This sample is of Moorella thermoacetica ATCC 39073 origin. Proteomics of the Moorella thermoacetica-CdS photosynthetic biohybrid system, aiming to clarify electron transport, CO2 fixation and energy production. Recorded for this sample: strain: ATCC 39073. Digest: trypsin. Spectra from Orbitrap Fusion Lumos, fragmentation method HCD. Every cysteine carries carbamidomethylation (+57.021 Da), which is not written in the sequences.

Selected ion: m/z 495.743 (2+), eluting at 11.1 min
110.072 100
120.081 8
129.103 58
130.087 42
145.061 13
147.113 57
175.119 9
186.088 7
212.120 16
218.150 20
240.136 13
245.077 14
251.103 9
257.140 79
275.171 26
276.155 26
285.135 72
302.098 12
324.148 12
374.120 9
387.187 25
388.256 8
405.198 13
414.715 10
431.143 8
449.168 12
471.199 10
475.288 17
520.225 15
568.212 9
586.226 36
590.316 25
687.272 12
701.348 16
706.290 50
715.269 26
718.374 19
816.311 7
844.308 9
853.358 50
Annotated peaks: 147.113 y1; 218.150 y2; 275.171 y3; 388.256 y4; 475.288 y5; 590.316 y6; 718.374 y7; 145.061 b2; 129.103 y1-H2O; 130.087 y1-NH3; 701.348 y7-NH3; 414.715 y8-H2O 2+
Sequence: SGQQDSLGAK (very likely)
Modified residues: none; Monoisotopic mass: 989.4778 Da; Bond coverage: 8 of 9; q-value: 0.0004; Order not shown by the fragments: S1-G2
Likely co-fragmented peptide: HFGEDEEK, 2+, precursor 495.71. Ions: 276.155 y2; 285.135 b2; 405.198 y3; 471.199 b4; 520.225 y4; 586.226 b5; 706.290 y6; 715.269 b6; 844.308 b7; 853.358 y7